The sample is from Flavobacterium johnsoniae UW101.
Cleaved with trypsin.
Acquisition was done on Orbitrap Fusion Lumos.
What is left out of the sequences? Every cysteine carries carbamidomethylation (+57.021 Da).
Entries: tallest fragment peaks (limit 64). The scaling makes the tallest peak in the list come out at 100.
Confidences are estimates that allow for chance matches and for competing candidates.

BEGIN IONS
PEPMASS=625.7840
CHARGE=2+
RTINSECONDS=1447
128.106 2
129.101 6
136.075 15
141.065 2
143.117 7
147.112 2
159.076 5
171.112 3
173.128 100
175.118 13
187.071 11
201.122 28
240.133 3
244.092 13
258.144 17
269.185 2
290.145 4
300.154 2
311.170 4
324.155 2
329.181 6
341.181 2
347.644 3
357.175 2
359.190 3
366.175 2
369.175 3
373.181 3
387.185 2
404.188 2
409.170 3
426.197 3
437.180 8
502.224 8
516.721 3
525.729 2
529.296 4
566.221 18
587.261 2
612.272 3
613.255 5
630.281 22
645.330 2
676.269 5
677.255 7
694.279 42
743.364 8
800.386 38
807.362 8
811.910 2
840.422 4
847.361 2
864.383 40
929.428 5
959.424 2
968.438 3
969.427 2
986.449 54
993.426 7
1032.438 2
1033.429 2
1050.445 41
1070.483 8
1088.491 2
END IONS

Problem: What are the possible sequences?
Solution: SLGEGIQEM(ox)DR (confidence 99%)

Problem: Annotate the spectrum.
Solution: 143.117 (int(LG-CO)), 159.076 (int(GE-CO)), 171.112 (int(LG)), 173.128 (a2), 175.118 (y1), 187.071 (int(GE)), 201.122 (b2), 240.133 (b3-H2O), 244.092 (int(GEG)), 258.144 (b3), 290.145 (y2), 300.154 (int(LGE)), 347.644 (y5²⁺), 357.175 (int(LGEG)), 359.190 (a4), 369.175 (b4-H2O), 373.181 (y3-CH4SO), 387.185 (b4), 404.188 (y6²⁺), 426.197 (b5-H2O), 437.180 (y3), 502.224 (y4-CH4SO), 516.721 (y9-H2O²⁺), 525.729 (y9²⁺), 566.221 (y4), 630.281 (y5-CH4SO), 676.269 (y5-H2O), 677.255 (y5-NH3), 694.279 (y5), 743.364 (y6-CH4SO), 800.386 (y7-CH4SO), 807.362 (y6), 847.361 (y7-NH3), 864.383 (y7), 929.428 (y8-CH4SO), 986.449 (y9-CH4SO), 993.426 (y8), 1032.438 (y9-H2O), 1033.429 (y9-NH3), 1050.445 (y9)